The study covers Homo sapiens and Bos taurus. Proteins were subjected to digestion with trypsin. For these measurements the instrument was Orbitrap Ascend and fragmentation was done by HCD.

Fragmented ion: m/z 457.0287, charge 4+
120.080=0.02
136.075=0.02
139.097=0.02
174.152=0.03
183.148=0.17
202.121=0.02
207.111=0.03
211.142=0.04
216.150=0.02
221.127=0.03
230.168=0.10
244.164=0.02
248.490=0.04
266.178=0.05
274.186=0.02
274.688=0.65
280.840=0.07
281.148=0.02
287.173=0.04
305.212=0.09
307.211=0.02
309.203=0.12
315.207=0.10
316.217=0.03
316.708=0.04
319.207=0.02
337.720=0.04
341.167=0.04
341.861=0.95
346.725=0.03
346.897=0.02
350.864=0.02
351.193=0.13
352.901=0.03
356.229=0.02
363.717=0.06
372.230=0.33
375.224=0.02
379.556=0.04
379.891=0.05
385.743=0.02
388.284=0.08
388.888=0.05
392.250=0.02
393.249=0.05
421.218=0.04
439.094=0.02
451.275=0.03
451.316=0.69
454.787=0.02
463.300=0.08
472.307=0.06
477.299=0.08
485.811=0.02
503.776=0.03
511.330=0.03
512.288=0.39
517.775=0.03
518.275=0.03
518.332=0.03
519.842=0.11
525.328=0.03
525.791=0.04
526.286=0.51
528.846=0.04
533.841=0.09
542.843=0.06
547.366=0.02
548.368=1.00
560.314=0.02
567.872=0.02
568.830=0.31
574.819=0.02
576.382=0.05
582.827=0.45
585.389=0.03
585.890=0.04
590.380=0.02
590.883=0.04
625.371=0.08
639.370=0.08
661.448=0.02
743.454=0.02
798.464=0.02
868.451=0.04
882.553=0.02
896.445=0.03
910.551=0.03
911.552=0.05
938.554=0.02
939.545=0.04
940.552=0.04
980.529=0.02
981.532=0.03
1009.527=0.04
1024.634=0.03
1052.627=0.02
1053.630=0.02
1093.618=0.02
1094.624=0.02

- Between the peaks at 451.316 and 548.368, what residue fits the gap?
  The separation is 97.052, consistent with proline (P) at residue mass 97.053.

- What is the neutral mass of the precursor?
  1824.086 Da, calculated as (m/z − 1.00728) × 4.

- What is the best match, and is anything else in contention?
  (+304.21)-GRRS(+79.97)PILLPK(+304.21)
Conf.: firm
Other contenders: none

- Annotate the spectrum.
  451.316 → y1
548.368 → y2
274.688 → y2++
661.448 → y3
518.332 → b2
337.720 → b3++
421.218 → b4++
281.148 → b4+++
526.286 → b6++
351.193 → b6+++
582.827 → b7++
388.888 → b7+++
639.370 → b8++
266.178 → y2-NH3++
743.454 → b4-H3PO4
372.230 → b4-H3PO4++
477.299 → b6-H3PO4++
517.775 → b6-NH3++
533.841 → b7-H3PO4++
590.380 → b8-H3PO4++
183.148 → internal PI-CO
211.142 → internal PI
305.212 → tag ion
518.275 → b6-NH3++ 13C

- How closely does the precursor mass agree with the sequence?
  We calculate m/z 457.0322, so the error is -7.6 ppm.

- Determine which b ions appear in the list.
  b2, b3, b4, b6, b7 and b8.

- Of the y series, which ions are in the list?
  y1, y2 and y3.

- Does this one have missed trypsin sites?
  Yes, 2; the enzyme did not cut after R2 and R3.